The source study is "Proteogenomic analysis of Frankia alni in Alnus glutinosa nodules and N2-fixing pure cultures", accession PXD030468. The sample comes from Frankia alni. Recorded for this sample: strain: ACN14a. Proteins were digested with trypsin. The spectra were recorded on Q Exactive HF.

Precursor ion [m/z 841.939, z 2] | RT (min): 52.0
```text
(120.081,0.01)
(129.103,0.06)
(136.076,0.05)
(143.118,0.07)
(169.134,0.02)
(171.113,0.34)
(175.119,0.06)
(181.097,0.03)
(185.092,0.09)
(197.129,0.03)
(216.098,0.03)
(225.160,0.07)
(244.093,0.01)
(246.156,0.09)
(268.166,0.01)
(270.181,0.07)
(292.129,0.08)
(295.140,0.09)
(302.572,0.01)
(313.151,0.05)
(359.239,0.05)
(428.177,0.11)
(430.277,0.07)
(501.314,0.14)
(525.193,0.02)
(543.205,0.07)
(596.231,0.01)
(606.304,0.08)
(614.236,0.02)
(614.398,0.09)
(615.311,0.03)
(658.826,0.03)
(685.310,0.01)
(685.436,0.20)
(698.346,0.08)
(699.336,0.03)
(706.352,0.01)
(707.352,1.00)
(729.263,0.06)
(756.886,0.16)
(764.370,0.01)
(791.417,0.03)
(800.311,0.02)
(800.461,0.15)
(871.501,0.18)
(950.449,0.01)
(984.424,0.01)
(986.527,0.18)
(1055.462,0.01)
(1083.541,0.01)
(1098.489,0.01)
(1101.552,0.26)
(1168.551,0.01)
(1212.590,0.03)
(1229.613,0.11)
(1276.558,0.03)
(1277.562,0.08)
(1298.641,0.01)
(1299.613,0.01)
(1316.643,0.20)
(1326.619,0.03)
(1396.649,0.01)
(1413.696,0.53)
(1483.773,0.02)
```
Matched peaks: {"y1 +R": 175.119, "y2 +A": 246.156, "y3 +I": 359.239, "y4 +A": 430.277, "y5 +A": 501.314, "y6 +L": 614.398, "y7 +A": 685.436, "y8 +D": 800.461, "y9 +A": 871.501, "y10 +D": 986.527, "y11 +D": 1101.552, "y12 +Q": 1229.613, "y12^2": 615.311, "y13 +S": 1316.643, "y13^2": 658.826, "y14 +P": 1413.696, "y14^2": 707.352, "y15^2 +V": 756.886, "b2 +VA": 171.113, "b3 +V": 270.181, "y11-H2O": 1083.541, "y12-NH3": 1212.590, "y12-H2O^2": 606.304, "y13-H2O": 1298.641, "y13-NH3": 1299.613, "y14-H2O^2": 698.346, "a2": 143.118, "int(VP-CO)": 169.134, "int(PS)": 185.092, "int(VP)": 197.129, "int(SQ)": 216.098, "int(QD)": 244.093, "int(AVP)": 268.166, "int(PSQ-H2O)": 295.140, "int(PSQ)": 313.151, "int(PSQD)": 428.177, "int(PSQDD)": 543.205}
Putative peptide: VAVPSQDDADALAAIAR
P(correct): 99%
PTMs: none
Molecular formula: C71H119N21O26
Matched intensity: 86%
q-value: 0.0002